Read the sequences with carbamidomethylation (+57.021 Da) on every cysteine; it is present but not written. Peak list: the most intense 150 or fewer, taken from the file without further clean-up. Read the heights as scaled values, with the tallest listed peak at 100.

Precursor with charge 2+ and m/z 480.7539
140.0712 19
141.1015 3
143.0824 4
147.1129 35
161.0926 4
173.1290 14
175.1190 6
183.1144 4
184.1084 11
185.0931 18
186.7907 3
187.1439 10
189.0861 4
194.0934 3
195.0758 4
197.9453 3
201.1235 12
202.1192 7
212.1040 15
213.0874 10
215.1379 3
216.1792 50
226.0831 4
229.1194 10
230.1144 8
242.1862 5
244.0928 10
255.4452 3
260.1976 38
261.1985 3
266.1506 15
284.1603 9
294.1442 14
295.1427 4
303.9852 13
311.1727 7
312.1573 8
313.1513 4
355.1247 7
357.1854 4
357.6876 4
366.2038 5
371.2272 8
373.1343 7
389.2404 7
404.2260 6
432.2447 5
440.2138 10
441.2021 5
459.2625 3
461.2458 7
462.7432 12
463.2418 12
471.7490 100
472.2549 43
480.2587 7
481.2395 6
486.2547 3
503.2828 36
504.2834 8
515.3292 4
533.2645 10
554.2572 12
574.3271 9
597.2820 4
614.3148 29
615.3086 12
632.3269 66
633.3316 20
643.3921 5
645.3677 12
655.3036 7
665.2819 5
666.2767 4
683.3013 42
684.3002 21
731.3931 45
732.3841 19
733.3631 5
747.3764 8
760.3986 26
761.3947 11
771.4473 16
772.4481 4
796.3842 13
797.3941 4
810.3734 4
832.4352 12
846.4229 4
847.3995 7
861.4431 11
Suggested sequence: QTVENELK [0.99]
Mods: none; Elemental formula: C40H69N11O16; Monoisotopic mass: 959.4924 Da; Precursor error: +0.9 ppm; Cleavages seen: 7 of 7; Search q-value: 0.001; Precursor neutral mass: 959.493 Da; Order taken from the database: none
Fragment ions: y1 147.1129 | internal-TV-CO 173.1290 | internal-TV-H2O 183.1144 | internal-TV 201.1235 | a2 202.1192 | b2-H2O 212.1040 | b2-NH3 213.0874 | internal-EN-H2O 226.0831 | internal-VE 229.1194 | b2 230.1144 | y2-H2O 242.1862 | internal-EN 244.0928 | y2 260.1976 | y2 13C 261.1985 | b3-H2O 311.1727 | b3-NH3 312.1573 | internal-ENE-H2O 355.1247 | y6-NH3²⁺ 357.6876 | y6²⁺ 366.2038 | y3-H2O 371.2272 | internal-ENE 373.1343 | y3 389.2404 | b4-H2O 440.2138 | b4-NH3 441.2021 | prec-H2O²⁺ 471.7490 | prec-H2O²⁺ 13C 472.2549 | y4-NH3 486.2547 | y4 503.2828 | y4 13C 504.2834 | b5-H2O 554.2572 | y5-H2O 614.3148 | y5 632.3269 | y5 13C 633.3316 | b6-H2O 683.3013 | b6-H2O 13C 684.3002 | y6 731.3931 | b7-H2O 796.3842 | b7-H2O 13C 797.3941 | y7 832.4352

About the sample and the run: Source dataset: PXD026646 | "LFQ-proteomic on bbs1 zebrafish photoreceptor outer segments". The sample was taken from Danio rerio. Sample details: material: photoreceptor outer segments (retina); genotype: wild type sibling; time: adult, 5 months; extract: sucrose gradient enriched outer segments. Digestion of the proteins employed trypsin. Note that the data were acquired on Q Exactive HF with HCD fragmentation.